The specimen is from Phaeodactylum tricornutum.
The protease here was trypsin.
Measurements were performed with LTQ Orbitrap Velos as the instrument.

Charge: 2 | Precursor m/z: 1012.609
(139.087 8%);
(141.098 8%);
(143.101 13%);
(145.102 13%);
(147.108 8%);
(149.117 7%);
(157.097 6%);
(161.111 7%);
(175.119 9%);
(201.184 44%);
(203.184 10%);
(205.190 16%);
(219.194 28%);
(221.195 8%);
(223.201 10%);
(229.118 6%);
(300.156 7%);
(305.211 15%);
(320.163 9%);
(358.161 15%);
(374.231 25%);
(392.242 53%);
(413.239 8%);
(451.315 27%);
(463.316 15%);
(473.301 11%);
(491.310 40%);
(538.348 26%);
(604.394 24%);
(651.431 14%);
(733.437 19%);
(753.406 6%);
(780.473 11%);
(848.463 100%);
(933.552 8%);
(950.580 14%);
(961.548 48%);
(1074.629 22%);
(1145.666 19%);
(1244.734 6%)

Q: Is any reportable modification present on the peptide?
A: Yes. Modification list: an iTRAQ 8-plex tag on the N-terminus and an iTRAQ 8-plex tag on K13.

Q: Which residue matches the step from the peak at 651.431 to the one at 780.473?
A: They sit 129.042 apart, and that matches glutamate (E) (residue mass 129.043).

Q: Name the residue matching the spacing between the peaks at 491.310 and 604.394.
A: The gap equals 113.084 and corresponds to leucine or isoleucine (L/I), which has a residue mass of 113.084.

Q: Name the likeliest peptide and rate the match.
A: [+304.2054]-SVLEDIIAVEISK[+304.2054] 99%

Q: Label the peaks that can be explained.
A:
229.118	int DI
300.156	int AVE
305.211	intact tag
358.161	int LED
392.242	b1
413.239	int DIIA
451.315	y1
463.316	a2
473.301	b2-18
491.310	b2
538.348	y2
604.394	b3
651.431	y3
733.437	b4
780.473	y4
848.463	b5
933.552	y6-17
950.580	y6
961.548	b6
1074.629	b7
1145.666	b8
1244.734	b9

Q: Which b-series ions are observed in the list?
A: b1, b2, b3, b4, b5, b6, b7, b8 and b9.

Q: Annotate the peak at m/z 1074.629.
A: m/z 1074.629 is labelled b7, which refers to the first 7 residues (SVLEDII), charge 1+.

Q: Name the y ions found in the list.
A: y1, y2, y3, y4 and y6.

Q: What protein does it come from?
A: RNA helicase (PHATRDRAFT_27821, B7G0R3), residues 388 to 400.